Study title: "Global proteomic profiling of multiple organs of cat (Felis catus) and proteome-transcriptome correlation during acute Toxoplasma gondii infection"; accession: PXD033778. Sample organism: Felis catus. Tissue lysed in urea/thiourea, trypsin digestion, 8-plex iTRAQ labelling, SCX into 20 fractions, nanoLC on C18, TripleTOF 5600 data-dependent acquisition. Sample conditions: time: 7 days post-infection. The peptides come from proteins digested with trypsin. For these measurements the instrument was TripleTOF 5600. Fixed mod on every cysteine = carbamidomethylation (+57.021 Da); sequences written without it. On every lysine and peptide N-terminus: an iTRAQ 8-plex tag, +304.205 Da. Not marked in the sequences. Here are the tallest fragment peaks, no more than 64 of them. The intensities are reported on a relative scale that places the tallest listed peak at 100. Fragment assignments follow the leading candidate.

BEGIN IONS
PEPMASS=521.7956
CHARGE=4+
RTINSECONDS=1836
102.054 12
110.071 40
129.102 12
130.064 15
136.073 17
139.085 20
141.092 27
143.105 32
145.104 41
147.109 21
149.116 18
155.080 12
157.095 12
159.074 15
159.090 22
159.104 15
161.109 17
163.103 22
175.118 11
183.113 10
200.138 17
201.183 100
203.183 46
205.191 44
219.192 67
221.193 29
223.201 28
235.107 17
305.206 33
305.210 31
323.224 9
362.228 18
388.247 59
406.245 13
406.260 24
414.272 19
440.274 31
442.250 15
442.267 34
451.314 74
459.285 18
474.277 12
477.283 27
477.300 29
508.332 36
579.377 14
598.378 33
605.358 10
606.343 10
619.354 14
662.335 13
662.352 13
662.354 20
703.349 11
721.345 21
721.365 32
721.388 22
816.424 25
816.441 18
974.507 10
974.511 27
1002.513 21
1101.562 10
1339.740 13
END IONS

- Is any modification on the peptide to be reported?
  No modifications to list.

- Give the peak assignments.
  immonium E 102.054, b1 406.260, y1 451.314, b2-H2O 459.285, b2 477.300, y2 598.378, b3 606.343, b4-H2O 703.349, b4 721.365, b7 1339.740

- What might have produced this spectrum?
  * TAEDAKDFFK - 0.99

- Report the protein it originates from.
  Prefoldin subunit 5 (PFDN5, A0ABI7ZA29), residues 50 to 59.